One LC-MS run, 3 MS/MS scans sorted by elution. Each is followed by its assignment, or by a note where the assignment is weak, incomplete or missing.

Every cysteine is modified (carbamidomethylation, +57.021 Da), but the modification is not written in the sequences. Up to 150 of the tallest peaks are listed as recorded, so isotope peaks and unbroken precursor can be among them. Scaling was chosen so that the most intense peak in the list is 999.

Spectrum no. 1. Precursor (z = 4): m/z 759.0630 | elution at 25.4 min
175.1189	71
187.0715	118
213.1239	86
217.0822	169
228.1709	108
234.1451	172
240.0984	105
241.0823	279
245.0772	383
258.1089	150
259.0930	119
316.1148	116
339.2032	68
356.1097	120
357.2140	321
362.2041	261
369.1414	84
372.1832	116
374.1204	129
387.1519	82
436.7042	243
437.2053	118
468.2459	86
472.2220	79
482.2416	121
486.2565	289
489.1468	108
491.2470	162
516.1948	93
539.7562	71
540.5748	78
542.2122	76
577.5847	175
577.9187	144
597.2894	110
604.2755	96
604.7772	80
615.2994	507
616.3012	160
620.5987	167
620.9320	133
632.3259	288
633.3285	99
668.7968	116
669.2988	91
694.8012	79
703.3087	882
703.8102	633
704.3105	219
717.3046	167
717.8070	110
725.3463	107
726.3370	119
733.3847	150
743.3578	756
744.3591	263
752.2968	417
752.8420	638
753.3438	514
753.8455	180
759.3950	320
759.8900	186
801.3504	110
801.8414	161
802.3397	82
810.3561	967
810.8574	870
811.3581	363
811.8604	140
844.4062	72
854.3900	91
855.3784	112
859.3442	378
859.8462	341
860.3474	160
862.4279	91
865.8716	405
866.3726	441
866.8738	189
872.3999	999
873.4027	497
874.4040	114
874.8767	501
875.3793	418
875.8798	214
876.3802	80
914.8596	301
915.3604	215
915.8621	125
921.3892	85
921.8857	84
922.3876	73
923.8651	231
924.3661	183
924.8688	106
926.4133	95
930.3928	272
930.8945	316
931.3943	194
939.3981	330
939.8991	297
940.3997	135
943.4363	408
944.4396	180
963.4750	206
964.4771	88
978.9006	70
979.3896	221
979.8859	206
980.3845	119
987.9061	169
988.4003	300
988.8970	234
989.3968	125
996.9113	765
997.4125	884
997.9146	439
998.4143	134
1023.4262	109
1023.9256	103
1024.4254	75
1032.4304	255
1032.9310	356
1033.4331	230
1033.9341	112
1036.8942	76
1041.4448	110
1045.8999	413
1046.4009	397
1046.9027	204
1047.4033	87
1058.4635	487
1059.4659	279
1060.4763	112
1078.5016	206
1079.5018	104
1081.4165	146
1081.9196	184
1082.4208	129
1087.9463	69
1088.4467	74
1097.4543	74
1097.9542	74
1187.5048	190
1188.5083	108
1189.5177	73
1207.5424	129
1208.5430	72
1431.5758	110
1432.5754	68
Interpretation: KVEEEQEADEEDVS[Phospho]EEDTENKEGASK, probability 0.99
Protein's organism: Cricetulus griseus
Peak annotations: [(872.3999, "b7"), (810.3561, "y15-H3PO4^2"), (997.4125, "y18-H3PO4^2 13C"), (703.3087, "y13-H3PO4^2"), (810.8574, "y15-H3PO4^2 13C"), (996.9113, "y18-H3PO4^2"), (743.3578, "b6"), (752.8420, "y14-H3PO4^2"), (703.8102, "y13-H3PO4^2 13C"), (753.3438, "y14-H3PO4^2 13C"), (615.2994, "b5"), (874.8767, "y16-H3PO4^2"), (873.4027, "b7 13C"), (1058.4635, "b9"), (997.9146, "y18-H3PO4^2 13C2"), (875.3793, "y16-H3PO4^2 13C"), (752.2968, "y13^2"), (1045.8999, "y18^2"), (943.4363, "b8"), (1046.4009, "y18^2 13C"), (245.0772, "int DE"), (859.3442, "y15^2"), (811.3581, "y15-H3PO4^2 13C2"), (1032.9310, "y19-H3PO4^2 13C"), (859.8462, "y15^2 13C"), (939.3981, "y17-H3PO4^2"), (357.2140, "b3"), (914.8596, "y16-H2O^2"), (939.8991, "y17-H3PO4^2 13C"), (486.2565, "b4"), (1059.4659, "b9 13C"), (241.0823, "int EE-H2O"), (744.3591, "b6 13C"), (362.2041, "y4"), (1032.4304, "y19-H3PO4^2"), (436.7042, "b7^2"), (923.8651, "y16^2"), (1033.4331, "y19-H3PO4^2 13C2"), (979.3896, "y17-H2O^2"), (704.3105, "y13-H3PO4^2 13C2"), (915.3604, "y16-H2O^2 13C"), (875.8798, "y16-H3PO4^2 13C2"), (963.4750, "y9"), (1078.5016, "y10"), (979.8859, "y17-H2O^2 13C"), (1046.9027, "y18^2 13C2"), (1187.5048, "b10"), (1081.9196, "y19^2 13C"), (924.3661, "y16^2 13C"), (944.4396, "b8 13C"), (753.8455, "y14-H3PO4^2 13C2"), (234.1451, "y2"), (217.0822, "int DT"), (491.2470, "y5"), (860.3474, "y15^2 13C2"), (616.3012, "b5 13C"), (258.1089, "int EQ"), (733.3847, "y7"), (1081.4165, "y19^2"), (811.8604, "y15-H3PO4^2 13C3"), (940.3997, "y17-H3PO4^2 13C2"), (998.4143, "y18-H3PO4^2 13C3"), (1207.5424, "y11"), (1082.4208, "y19^2 13C2"), (374.1204, "int DEE"), (915.8621, "y16-H2O^2 13C2"), (482.2416, "y9^2"), (356.1097, "int DEE-H2O"), (980.3845, "y17-H2O^2 13C2"), (726.3370, "b6-NH3"), (259.0930, "int EE"), (437.2053, "b7^2 13C"), (187.0715, "int AD"), (668.7968, "y12^2"), (316.1148, "int EAD"), (372.1832, "b6^2"), (874.4040, "b7 13C2"), (1060.4763, "b9 13C2"), (855.3784, "b7-NH3"), (1033.9341, "y19-H3PO4^2 13C3"), (1041.4448, "b9-NH3"), (1431.5758, "b12"), (597.2894, "b5-H2O"), (1188.5083, "b10 13C"), (228.1709, "b2"), (489.1468, "int DEED"), (725.3463, "b6-H2O"), (924.8688, "y16^2 13C2"), (240.0984, "int EQ-H2O"), (1079.5018, "y10 13C"), (604.2755, "y11^2"), (926.4133, "b8-NH3"), (516.1948, "int EEEQ"), (854.3900, "b7-H2O"), (862.4279, "y8"), (669.2988, "y12^2 13C"), (964.4771, "y9 13C"), (1047.4033, "y18^2 13C3"), (468.2459, "b4-H2O"), (369.1414, "int EEQ-H2O"), (387.1519, "int EEQ"), (604.7772, "y11^2 13C"), (876.3802, "y16-H3PO4^2 13C3"), (472.2220, "b8^2"), (1036.8942, "y18-H2O^2"), (1189.5177, "b10 13C2"), (1208.5430, "y11 13C"), (844.4062, "a7"), (539.7562, "y10^2"), (339.2032, "b3-H2O"), (1432.5754, "b12 13C")]

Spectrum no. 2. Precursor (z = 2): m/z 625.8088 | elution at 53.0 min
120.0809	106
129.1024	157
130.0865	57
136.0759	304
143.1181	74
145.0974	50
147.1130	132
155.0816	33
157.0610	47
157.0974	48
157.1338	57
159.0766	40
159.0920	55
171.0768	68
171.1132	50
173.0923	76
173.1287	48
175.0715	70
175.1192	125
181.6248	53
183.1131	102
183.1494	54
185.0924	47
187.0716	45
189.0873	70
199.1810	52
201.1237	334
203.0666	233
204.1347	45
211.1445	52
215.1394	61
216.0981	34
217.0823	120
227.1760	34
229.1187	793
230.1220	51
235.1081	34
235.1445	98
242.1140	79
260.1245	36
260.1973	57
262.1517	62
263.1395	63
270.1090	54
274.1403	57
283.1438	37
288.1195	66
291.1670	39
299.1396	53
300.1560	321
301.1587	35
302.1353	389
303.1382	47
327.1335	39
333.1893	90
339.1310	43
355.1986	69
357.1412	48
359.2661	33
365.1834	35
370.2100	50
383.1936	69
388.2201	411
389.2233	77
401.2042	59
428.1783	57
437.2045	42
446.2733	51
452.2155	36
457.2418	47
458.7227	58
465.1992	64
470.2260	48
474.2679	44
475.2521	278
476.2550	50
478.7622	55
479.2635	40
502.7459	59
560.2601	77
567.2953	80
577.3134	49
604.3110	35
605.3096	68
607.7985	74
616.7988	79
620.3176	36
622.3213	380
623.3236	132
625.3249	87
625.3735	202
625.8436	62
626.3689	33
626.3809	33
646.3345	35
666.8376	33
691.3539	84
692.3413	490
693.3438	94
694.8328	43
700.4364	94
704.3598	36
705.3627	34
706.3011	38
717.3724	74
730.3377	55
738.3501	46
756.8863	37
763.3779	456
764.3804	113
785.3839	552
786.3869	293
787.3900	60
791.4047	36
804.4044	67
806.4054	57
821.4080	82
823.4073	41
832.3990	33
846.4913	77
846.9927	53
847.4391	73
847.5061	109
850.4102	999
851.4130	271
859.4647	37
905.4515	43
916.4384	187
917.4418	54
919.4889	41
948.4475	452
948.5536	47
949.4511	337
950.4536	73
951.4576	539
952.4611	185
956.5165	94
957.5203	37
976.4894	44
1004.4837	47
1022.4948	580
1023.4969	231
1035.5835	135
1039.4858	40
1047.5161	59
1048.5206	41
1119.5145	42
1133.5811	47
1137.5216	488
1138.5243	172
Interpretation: IDATSAS[Formyl]MLASR, probability 0.80 / none of these, probability 0.20
Peak annotations: [(850.4102, "y8"), (229.1187, "b2"), (1022.4948, "y10"), (951.4576, "y9"), (692.3413, "y6"), (1137.5216, "y11"), (763.3779, "y7"), (201.1237, "a2"), (300.1560, "b3"), (851.4130, "y8 13C"), (1023.4969, "y10 13C"), (952.4611, "y9 13C"), (1138.5243, "y11 13C"), (175.1192, "y1"), (764.3804, "y7 13C"), (693.3438, "y6 13C"), (333.1893, "y3"), (242.1140, "int ATS-H2O"), (616.7988, "parent-H2O^2"), (560.2601, "y11-H2O^2"), (173.0923, "int AT"), (189.0873, "int TS"), (383.1936, "b4-H2O"), (171.0768, "int TS-H2O"), (288.1195, "int DAT"), (262.1517, "y2"), (401.2042, "b4"), (502.7459, "y10-H2O^2"), (270.1090, "int DAT-H2O"), (446.2733, "y4"), (230.1220, "b2 13C"), (145.0974, "int AT-CO"), (577.3134, "y5"), (470.2260, "b5-H2O"), (1004.4837, "y10-H2O"), (187.0716, "int DA"), (1119.5145, "y11-H2O"), (159.0766, "int SA"), (260.1245, "int ATS"), (301.1587, "b3 13C"), (155.0816, "int AT-H2O"), (832.3990, "y8-H2O")]

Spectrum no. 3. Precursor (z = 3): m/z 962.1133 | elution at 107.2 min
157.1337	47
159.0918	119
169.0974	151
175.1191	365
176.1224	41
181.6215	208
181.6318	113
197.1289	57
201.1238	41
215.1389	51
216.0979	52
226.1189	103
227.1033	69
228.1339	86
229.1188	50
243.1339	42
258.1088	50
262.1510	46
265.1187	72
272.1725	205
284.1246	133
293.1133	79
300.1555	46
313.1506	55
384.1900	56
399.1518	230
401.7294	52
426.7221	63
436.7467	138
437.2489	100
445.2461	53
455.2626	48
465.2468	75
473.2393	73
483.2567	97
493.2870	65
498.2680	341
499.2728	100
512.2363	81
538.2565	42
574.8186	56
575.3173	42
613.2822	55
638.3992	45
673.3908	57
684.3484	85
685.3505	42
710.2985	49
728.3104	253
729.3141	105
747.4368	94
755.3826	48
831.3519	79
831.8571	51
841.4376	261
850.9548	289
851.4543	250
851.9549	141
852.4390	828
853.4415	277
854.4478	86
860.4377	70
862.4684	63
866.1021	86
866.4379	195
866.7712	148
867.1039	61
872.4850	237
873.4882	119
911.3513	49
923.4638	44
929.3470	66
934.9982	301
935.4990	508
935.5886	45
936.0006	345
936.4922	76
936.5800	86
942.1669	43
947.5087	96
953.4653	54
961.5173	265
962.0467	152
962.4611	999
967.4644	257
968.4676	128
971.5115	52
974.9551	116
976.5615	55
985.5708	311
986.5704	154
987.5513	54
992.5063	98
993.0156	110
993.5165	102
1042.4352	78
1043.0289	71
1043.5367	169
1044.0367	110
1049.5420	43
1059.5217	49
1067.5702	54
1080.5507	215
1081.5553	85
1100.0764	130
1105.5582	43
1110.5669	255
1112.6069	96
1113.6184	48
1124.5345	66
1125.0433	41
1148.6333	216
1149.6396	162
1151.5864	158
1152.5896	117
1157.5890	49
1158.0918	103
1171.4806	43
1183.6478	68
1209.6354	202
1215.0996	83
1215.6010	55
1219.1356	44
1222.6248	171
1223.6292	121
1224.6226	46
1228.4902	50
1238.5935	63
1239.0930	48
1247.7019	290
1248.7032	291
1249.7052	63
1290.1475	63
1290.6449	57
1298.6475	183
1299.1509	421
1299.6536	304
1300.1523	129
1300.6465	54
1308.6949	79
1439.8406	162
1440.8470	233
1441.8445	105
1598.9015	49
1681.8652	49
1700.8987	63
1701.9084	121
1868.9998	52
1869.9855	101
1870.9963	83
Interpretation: YEESYGEALEGFSQAAALDPAWPEPR picked at isotope +1, probability 0.99
Peak annotations: [(852.4390, "y7"), (175.1191, "y1"), (498.2680, "y4"), (853.4415, "y7 13C"), (967.4644, "y8"), (1080.5507, "y9"), (272.1725, "y2"), (1222.6248, "y11"), (1151.5864, "y10"), (284.1246, "int DPA"), (968.4676, "y8 13C"), (1223.6292, "y11 13C"), (159.0918, "imm W"), (1152.5896, "y10 13C"), (499.2728, "y4 13C"), (854.4478, "y7 13C2"), (684.3484, "y5"), (1081.5553, "y9 13C"), (293.1133, "b2"), (1042.4352, "b9"), (265.1187, "a2"), (929.3470, "b8"), (426.7221, "y7^2"), (384.1900, "y3-NH3"), (1228.4902, "b11"), (258.1088, "int GEA"), (911.3513, "b8-H2O"), (755.3826, "y6"), (300.1555, "int LEG"), (1224.6226, "y11 13C2"), (1171.4806, "b10"), (685.3505, "y5 13C"), (176.1224, "y1 13C")]

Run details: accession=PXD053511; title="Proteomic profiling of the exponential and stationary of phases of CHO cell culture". The material is from Cricetulus griseus. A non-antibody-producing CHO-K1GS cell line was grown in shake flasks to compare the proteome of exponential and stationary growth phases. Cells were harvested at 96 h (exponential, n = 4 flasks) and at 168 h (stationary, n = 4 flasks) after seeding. Cells treated briefly with cycloheximide, pelleted, RIPA lysis with sonication, semi-automated SP3 tryptic digestion; nano-LC C18 (50 cm PepMap) 140 min gradient, Orbitrap Eclipse positive-mode DDA with HCD, Orbitrap MS2. Experimental condition: strain: CHO-K1GS (non-antibody producing); material: cell pellet; medium: CD FortiCHO with 4 mM L-glutamine; treatment: cycloheximide before harvest; dose: 100 µg/ml for 5 min; time: 96 h (exponential phase). Protein digestion was performed with trypsin. These are HCD spectra acquired on Orbitrap Eclipse.